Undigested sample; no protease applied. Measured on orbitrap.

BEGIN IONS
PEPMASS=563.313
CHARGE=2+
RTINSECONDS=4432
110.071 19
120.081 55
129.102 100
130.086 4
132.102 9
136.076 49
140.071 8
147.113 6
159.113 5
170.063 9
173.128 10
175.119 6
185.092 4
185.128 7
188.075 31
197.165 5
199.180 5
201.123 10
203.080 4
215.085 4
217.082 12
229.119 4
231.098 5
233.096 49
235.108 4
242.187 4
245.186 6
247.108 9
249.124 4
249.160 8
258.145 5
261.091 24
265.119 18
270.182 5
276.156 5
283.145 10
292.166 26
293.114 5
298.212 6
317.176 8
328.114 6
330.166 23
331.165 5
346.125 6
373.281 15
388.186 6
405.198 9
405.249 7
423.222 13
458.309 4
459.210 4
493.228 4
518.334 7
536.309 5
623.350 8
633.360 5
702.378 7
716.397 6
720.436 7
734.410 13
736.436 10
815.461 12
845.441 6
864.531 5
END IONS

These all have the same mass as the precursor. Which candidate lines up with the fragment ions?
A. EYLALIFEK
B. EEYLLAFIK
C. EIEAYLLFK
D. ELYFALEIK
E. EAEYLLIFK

Answer: A, EYLALIFEK. The number of matched b and y ions is 6 for A, 1 for B, 1 for C, 2 for D and 1 for E.

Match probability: 0.99
Annotation: 147.11 -> y1 | 276.16 -> y2 | 423.22 -> y3 | 536.31 -> y4 | 720.44 -> y6 | 293.11 -> b2 | 129.10 -> y1-H2O | 130.09 -> y1-NH3 | 258.15 -> y2-H2O | 388.19 -> b3-H2O | 265.12 -> a2 | 298.21 -> int(LAL) | 120.08 -> imm(F) | 136.08 -> imm(Y)